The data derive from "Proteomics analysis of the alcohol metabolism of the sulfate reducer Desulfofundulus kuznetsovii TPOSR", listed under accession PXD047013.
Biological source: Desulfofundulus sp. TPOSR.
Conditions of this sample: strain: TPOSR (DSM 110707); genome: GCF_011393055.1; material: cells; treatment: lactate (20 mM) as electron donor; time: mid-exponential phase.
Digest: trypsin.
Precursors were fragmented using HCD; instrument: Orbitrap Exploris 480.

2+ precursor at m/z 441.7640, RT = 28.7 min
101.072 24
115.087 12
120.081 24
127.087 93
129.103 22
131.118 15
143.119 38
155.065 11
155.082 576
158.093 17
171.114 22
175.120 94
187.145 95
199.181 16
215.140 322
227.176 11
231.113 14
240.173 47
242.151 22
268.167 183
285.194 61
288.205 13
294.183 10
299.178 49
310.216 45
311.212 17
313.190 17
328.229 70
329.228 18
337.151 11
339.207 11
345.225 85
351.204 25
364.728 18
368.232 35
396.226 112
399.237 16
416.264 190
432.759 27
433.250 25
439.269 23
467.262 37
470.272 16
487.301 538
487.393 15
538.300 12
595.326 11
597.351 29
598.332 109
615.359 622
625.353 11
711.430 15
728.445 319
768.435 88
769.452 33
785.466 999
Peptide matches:
1) PGLQAAGIR, confident, 99%
Formula: C38H67N13O11; Calculated monoisotopic mass: 881.5083 Da; Bonds covered: 8 of 8; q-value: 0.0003; Protein match: Probable nitronate monooxygenase (SAMN02745219_01236, A0A1M6EL38); Position in protein: 85-93; Residues the ladder does not order: none
Fragment matches: 785.466 y8; 615.359 y6; 155.082 b2; 487.301 y5; 728.445 y7; 416.264 y4; 268.167 b3; 396.226 b4; 598.332 y6-17; 175.120 y1; 127.087 a2; 768.435 y8-17; 345.225 y3; 240.173 a3; 143.119 int. GL-28; 467.262 b5; 368.232 a4; 432.759 parent-18^2; 433.250 parent-17^2; 101.072 Q immonium; 439.269 a5; 242.151 int. LQ; 171.114 int. GL; 364.728 y7^2; 158.093 y1-17; 313.190 int. LQA; 399.237 y4-17; 470.272 y5-17; 288.205 y2; 538.300 b6; 595.326 b7